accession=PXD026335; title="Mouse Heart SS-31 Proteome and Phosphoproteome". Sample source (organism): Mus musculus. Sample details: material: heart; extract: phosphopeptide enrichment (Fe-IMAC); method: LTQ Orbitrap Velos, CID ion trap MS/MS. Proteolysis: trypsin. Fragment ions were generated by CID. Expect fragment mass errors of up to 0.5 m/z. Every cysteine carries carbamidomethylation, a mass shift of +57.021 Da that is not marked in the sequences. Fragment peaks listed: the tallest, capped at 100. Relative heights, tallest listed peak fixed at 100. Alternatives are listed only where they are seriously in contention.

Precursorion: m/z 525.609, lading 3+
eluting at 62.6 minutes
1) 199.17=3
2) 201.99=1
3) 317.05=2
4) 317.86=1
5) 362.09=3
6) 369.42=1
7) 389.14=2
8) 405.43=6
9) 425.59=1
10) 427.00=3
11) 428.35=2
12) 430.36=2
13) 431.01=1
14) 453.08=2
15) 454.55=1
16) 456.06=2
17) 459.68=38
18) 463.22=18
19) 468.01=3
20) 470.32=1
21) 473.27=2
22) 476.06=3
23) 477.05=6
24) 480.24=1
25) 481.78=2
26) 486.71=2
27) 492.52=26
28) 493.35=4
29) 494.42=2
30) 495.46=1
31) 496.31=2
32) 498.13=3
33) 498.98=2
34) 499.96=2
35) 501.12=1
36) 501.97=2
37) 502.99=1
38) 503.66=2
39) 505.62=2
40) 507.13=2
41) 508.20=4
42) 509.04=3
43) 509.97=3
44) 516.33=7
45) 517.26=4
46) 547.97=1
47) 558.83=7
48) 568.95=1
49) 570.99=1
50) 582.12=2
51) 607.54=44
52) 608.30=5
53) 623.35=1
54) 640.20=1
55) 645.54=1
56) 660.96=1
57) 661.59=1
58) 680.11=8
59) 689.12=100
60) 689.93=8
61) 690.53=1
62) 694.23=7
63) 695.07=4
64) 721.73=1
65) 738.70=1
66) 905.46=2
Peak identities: b2 = 199.17, b3 = 362.09, y11 3+ or b8-H2O 2+ = 459.68, y12 3+ = 492.52, y10 2+ = 607.54, y11-H2O 2+ = 680.11, y11 2+ = 689.12
Proposed sequence: VVYPPDS[Phospho]PVPLRR
Assignment confidence: 98%
Bond coverage: 3 of 12; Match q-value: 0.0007; Protein's organism: Mus musculus; Observed mass: 1573.805 Da; Stretches of unproven order: P4-R13